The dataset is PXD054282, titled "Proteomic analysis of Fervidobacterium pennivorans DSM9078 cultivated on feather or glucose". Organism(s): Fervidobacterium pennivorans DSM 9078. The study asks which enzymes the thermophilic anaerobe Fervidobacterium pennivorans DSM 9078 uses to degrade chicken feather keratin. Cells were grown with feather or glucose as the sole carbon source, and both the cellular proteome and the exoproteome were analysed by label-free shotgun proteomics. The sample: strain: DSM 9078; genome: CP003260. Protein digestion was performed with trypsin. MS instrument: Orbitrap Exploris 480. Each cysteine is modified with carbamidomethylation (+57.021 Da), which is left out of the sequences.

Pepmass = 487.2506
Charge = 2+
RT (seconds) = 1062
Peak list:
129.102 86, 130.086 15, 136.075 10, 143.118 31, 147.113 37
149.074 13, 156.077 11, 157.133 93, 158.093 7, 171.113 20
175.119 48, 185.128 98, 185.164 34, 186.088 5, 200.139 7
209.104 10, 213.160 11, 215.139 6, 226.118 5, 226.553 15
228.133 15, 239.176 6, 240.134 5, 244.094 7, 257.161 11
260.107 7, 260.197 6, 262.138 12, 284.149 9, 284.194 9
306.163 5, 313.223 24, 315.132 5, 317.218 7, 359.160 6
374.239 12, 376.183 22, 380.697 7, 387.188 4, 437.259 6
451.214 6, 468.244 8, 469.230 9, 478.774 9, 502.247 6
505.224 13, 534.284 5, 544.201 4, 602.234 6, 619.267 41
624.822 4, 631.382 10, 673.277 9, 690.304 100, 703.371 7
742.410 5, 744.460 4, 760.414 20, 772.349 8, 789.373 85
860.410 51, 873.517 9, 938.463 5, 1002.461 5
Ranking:
#1 LAVANENDK 0.99
Modified residues: none | Molecular formula: C40H68N12O16 | Intensity explained: 64% | Bonds covered: 8 of 8 | Protein match: Sulfur relay protein TusB/DsrH (Ferpe_0827, H9UBQ0) | Stretches of unproven order: none
Marked peaks:
  147.113 y1
  262.138 y2
  376.183 y3
  505.224 y4
  619.267 y5
  690.304 y6
  789.373 y7
  860.410 y8
  185.128 b2
  284.194 b3
  129.102 y1-H2O
  130.086 y1-NH3
  673.277 y6-NH3
  772.349 y7-NH3
  157.133 a2
  143.118 int(AV-CO)
  158.093 int(AN-CO)
  171.113 int(AV)
  186.088 int(AN)
  244.094 int(NE)
  315.132 int(ANE)